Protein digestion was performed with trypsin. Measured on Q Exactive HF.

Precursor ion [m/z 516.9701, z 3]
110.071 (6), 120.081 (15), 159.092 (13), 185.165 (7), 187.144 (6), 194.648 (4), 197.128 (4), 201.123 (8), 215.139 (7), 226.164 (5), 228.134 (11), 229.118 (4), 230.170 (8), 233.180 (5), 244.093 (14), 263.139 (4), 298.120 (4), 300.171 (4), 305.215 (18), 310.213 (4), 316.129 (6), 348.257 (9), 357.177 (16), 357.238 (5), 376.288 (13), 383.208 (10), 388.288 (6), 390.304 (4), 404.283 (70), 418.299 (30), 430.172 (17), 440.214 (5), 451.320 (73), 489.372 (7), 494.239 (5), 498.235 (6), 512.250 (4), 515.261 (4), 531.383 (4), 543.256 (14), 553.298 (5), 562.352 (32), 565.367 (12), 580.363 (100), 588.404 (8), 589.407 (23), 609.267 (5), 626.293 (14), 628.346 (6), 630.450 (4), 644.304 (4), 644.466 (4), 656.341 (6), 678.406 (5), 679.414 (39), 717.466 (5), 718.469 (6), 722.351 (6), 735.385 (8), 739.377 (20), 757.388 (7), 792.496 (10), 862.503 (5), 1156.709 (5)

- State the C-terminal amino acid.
  Residue: lysine (K).

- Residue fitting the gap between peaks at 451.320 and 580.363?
  Gap 129.043: glutamate (E), residue mass 129.043.

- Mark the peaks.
  159.092	imm W
226.164	y1^2+
228.134	b2
305.215	intact tag
357.177	b3
430.172	internal NEW
451.320	y1
515.261	a4
543.256	b4
562.352	y2-H2O
580.363	y2
628.346	a5
656.341	b5
739.377	b6-H2O
757.388	b6

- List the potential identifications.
  INEWLTLVEK(tmtpro) [secure]

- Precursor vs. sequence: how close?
  The deviation from the calculated m/z of 516.9701 is +0.1 ppm.

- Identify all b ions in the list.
  b2, b3, b4, b5 and b6.